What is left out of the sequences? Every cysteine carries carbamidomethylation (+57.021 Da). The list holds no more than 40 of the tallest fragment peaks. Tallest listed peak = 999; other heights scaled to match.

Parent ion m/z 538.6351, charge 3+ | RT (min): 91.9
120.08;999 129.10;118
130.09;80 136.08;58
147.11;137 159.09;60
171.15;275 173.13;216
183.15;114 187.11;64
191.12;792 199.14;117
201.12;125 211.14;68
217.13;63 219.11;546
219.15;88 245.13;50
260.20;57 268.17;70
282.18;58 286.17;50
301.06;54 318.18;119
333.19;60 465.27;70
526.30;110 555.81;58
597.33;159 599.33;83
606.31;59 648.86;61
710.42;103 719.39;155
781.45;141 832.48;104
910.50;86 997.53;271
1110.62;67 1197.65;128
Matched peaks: 147.11 [y1]; 260.20 [y2]; 526.30 [y4]; 597.33 [y5]; 710.42 [y6]; 781.45 [y7]; 910.50 [y8]; 997.53 [y9]; 1110.62 [y10]; 555.81 [y10(2+)]; 1197.65 [y11]; 599.33 [y11(2+)]; 648.86 [y12(2+)]; 219.11 [b2]; 318.18 [b3]; 129.10 [y1-H2O]; 130.09 [y1-NH3]; 191.12 [a2]; 171.15 [internal VV-CO]; 173.13 [internal SL-CO]; 187.11 [internal VS]; 199.14 [internal VV]; 201.12 [internal SL]; 268.17 [internal VVS-H2O]; 286.17 [internal VVS]; 120.08 [Imm-F]
Plausible peptides:
  AFVVSLSEALAHELK	0.99
Modified residues: none
Chemical formula: C74H120N18O22
Calculated monoisotopic mass: 1612.8825 Da
Error: +0.6 ppm
Cleavages seen: 12 of 14
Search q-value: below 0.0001
Protein: Oxidoreductase, short chain dehydrogenase/reductase family (MXAN_0923, Q1DDT9)
Position in protein: 158-172
Precursor neutral mass: 1612.883 Da
Residues whose order the peaks leave open: A1-F2, H12-E13

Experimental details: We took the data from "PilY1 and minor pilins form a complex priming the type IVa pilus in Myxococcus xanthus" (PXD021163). This one is from Myxococcus xanthus DK 1622. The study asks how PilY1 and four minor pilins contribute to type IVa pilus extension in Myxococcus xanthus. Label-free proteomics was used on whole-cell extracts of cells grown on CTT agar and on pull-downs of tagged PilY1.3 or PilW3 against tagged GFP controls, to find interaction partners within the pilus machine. The sample: strain: DK1622 derivative. Cleavage enzyme: trypsin. What were the spectra measured on? Q Exactive.